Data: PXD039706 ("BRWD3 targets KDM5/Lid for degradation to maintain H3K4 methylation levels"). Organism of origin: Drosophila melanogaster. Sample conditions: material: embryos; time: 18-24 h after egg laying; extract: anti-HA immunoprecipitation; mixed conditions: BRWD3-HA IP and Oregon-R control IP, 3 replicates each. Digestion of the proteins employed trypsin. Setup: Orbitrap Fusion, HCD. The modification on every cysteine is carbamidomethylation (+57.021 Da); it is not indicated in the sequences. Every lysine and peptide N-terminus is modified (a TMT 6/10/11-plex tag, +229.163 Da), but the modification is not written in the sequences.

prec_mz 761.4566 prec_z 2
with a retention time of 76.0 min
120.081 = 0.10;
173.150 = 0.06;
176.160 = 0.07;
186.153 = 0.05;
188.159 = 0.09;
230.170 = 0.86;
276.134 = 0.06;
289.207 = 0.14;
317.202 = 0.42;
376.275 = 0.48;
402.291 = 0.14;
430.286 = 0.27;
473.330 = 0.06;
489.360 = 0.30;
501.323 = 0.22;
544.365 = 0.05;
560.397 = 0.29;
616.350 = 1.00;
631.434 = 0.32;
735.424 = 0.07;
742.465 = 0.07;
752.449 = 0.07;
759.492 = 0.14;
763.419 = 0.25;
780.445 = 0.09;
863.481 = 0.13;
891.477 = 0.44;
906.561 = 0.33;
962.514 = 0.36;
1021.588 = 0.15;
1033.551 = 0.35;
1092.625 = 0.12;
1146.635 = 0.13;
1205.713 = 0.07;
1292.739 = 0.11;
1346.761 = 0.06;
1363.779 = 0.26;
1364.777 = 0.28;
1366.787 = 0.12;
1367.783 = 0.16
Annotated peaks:
y1: 376.275
y2: 489.360
y3: 560.397
y4: 631.434
y5: 759.492
y6: 906.561
y7: 1021.588
y8: 1092.625
y9: 1205.713
b1: 317.202
b2: 430.286
b3: 501.323
b4: 616.350
b5: 763.419
b6: 891.477
b7: 962.514
b8: 1033.551
b9: 1146.635
y5-NH3: 742.465
a1: 289.207
a2: 402.291
a3: 473.330
a5: 735.424
a6: 863.481
precursor-H2O++: 752.449
internal FQ: 276.134
imm F: 120.081
intact tag: 230.170
Top hit: SLADFQAALK
Match confidence: 0.99
Mods: only the fixed ones | Calculated mass: 1520.8968 Da | Intensity explained: 84% | Bond coverage: 9 of 9 | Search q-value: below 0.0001 | From protein: 26S proteasome non-ATPase regulatory subunit 11 (Rpn6, Q7KLV9) | Residues: 298-307